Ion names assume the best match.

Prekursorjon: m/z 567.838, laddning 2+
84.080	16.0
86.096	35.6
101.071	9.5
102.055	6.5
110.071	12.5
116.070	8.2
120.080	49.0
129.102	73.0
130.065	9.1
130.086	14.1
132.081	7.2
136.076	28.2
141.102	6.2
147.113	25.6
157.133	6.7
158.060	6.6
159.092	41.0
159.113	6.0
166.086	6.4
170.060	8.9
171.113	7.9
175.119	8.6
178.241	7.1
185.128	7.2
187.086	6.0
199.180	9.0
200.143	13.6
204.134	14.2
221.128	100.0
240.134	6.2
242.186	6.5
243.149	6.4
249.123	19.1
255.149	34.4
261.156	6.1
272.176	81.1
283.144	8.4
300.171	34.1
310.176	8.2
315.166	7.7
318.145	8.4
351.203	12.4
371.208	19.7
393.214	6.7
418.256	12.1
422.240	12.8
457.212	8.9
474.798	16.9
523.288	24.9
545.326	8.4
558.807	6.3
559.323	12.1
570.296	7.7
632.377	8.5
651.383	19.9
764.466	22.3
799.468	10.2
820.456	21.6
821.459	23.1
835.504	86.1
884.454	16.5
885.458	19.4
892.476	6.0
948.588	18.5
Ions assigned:
| m/z | ion |
|---|---|
| 147.113 | y1 |
| 204.134 | y2 |
| 351.203 | y3 |
| 422.240 | y4 |
| 523.288 | y5 |
| 651.383 | y6 |
| 764.466 | y7 |
| 835.504 | y8 |
| 418.256 | y8²⁺ |
| 948.588 | y9 |
| 474.798 | y9²⁺ |
| 300.171 | b2 |
| 371.208 | b3 |
| 129.102 | y1-H2O |
| 130.086 | y1-NH3 |
| 272.176 | a2 |
| 559.323 | precursor-NH3²⁺ |
| 157.133 | int. LA-CO |
| 185.128 | int. LA |
| 242.186 | int. LK |
| 84.080 | immonium K-NH3 |
| 86.096 | immonium L/I |
| 120.080 | immonium F |
| 159.092 | immonium W |
Best match: WLALKTAFGK
Estimated confidence: near certain, 99%
Other possibilities: none
PTMs: none; Monoisotopic mass: 1133.6597 Da; Explained intensity: 56%; Backbone bonds with an ion: 9 of 9; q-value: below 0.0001; Measured neutral mass: 1133.661 Da; Residues whose order the peaks leave open: none

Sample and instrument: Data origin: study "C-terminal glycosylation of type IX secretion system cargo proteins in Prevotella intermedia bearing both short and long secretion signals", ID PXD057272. Species: Prevotella intermedia ATCC 25611 = DSM 20706. Conditions of this sample: strain: ATCC 25611; medium: brain-heart infusion and tryptic soy broth with hemin, vitamin K and cysteine; time: 24 h growth. Protein digestion was performed with trypsin. Measurements were performed with Orbitrap Fusion Lumos as the instrument.